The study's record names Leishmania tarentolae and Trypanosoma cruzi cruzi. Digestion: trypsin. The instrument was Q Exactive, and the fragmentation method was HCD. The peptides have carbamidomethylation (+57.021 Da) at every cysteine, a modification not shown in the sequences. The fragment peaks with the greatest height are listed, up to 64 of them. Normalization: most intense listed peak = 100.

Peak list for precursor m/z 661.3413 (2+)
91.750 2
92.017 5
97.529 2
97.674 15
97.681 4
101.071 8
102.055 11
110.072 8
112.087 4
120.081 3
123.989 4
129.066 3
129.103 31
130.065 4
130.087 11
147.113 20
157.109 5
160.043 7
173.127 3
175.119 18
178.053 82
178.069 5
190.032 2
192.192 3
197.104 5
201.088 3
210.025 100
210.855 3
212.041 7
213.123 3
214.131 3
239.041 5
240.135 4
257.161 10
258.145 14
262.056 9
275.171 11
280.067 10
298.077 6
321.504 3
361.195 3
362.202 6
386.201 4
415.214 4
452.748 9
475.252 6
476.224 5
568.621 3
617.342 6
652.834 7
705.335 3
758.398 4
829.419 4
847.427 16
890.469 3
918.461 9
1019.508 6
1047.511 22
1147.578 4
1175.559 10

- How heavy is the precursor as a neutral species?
  1320.668 Da; that is (m/z − 1.00728) times 2.

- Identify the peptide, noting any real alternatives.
  1. RFALETEAEQK	high

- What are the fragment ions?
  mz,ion
129.103,y1-H2O
1047.511,b9
147.113,y1
847.427,b7
258.145,y2-NH3
275.171,y2
102.055,Imm-E
130.087,y1-NH3
257.161,y2-H2O
1175.559,b10
918.461,b8
101.071,Imm-Q
652.834,parent-NH3^2
1019.508,a9
617.342,b5
475.252,y4
386.201,y3-H2O
415.214,b7-H2O^2
112.087,Imm-R-NH3
829.419,b7-H2O
1147.578,y10-H2O
890.469,a8
120.081,Imm-F
705.335,y6

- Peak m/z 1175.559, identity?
  That's b10 at m/z 1175.559, in other words the first 10 residues (RFALETEAEQ), charge 1+.

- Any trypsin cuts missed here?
  1 found, after R1.

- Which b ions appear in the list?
  b5, b7, b8, b9 and b10.